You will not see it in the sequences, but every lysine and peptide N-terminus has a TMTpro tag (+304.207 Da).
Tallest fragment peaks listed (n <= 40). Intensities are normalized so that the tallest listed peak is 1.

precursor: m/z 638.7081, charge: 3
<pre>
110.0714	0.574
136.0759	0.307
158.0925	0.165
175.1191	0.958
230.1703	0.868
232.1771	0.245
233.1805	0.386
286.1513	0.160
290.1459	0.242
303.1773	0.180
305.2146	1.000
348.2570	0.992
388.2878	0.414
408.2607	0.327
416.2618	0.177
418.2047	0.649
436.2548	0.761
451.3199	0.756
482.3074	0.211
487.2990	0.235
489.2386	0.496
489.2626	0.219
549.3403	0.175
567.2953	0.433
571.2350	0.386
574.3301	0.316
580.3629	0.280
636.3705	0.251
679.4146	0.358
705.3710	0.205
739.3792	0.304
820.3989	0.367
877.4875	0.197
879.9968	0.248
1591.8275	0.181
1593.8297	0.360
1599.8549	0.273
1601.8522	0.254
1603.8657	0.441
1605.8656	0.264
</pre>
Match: MMATYKEK, probability 99%
Modified residues: only the fixed ones | Precursor error: +4.6 ppm | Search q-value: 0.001 | Source protein: Succinate dehydrogenase [ubiquinone] iron-sulfur subunit, mitochondrial (SDHB, P21912) | Observed mass: 1913.102 Da | Residues whose order the peaks leave open: A3-T4, Y5-K6
Fragment annotation: 451.3199 is y1 +K, 580.3629 is y2 +E, 436.2548 is b1 +M, 567.2953 is b2 +M, 739.3792 is b4 +AT, 408.2607 is a1, 136.0759 is immonium Y, 305.2146 is tag ion

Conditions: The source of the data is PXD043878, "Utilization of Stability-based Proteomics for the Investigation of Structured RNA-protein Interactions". In terms of species, the sample is from Homo sapiens. Conditions of this sample: strain: LNCaP; material: nuclear lysate. The peptides come from proteins digested with trypsin. Instrument and fragmentation method: Orbitrap Exploris 480, HCD.